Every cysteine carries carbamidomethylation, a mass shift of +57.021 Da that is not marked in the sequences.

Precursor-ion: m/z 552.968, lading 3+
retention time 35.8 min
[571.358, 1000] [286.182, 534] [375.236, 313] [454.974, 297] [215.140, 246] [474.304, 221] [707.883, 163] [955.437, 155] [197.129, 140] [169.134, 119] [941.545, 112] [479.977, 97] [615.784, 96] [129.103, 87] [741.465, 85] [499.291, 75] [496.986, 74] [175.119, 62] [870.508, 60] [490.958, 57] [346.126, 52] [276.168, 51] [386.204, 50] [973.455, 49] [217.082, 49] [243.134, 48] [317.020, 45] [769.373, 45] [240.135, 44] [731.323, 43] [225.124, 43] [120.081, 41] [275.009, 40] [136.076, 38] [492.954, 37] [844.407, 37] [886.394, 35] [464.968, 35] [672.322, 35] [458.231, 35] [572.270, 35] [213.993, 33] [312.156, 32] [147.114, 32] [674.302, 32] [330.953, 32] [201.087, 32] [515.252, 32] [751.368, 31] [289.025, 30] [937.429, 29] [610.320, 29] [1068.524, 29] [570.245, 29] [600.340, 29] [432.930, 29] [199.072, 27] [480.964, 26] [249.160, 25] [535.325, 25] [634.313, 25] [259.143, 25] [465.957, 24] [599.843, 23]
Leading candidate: ELSEEKAEGLPVVTR
Posterior probability: 0.99
Mods: none
Calculated monoisotopic mass: 1655.8730 Da
Bond coverage: 12 of 14
Taxon: Homo sapiens
Observed mass: 1655.882 Da
Order not shown by the fragments: E1-L2, S3-E4
Peak annotations:
[571.358, 1000] [y5] [286.182, 534] [y5^2] [375.236, 313] [y3] [454.974, 297] [none] [215.140, 246] [a2] [474.304, 221] [y4] [707.883, 163] [y13^2] [955.437, 155] [b9-18] [197.129, 140] [internal-PV] [169.134, 119] [internal-PV-28] [941.545, 112] [y9] [479.977, 97] [none] [615.784, 96] [none] [129.103, 87] [none] [741.465, 85] [y7] [499.291, 75] [none] [496.986, 74] [none] [175.119, 62] [y1] [870.508, 60] [y8] [490.958, 57] [none] [346.126, 52] [internal-SEE] [276.168, 51] [y2] [386.204, 50] [internal-KAEG] [973.455, 49] [b9] [217.082, 49] [internal-SE] [243.134, 48] [b2] [317.020, 45] [none] [769.373, 45] [b7-18] [240.135, 44] [none] [731.323, 43] [none] [225.124, 43] [b2-18] [120.081, 41] [none] [275.009, 40] [none] [136.076, 38] [none] [492.954, 37] [none] [844.407, 37] [none] [886.394, 35] [none] [464.968, 35] [none] [672.322, 35] [none] [458.231, 35] [none] [572.270, 35] [none] [213.993, 33] [none] [312.156, 32] [b3-18] [147.114, 32] [none] [674.302, 32] [none] [330.953, 32] [none] [201.087, 32] [internal-AE] [515.252, 32] [none] [751.368, 31] [none] [289.025, 30] [none] [937.429, 29] [none] [610.320, 29] [none] [1068.524, 29] [b10-18] [570.245, 29] [b5-18] [600.340, 29] [y11^2+i] [432.930, 29] [none] [199.072, 27] [internal-SE-18] [480.964, 26] [none] [249.160, 25] [none] [535.325, 25] [y10^2] [634.313, 25] [none] [259.143, 25] [y2-17] [465.957, 24] [none] [599.843, 23] [y11^2]

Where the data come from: The sample originates from Homo sapiens. Protease used: trypsin. The fragments were produced by HCD.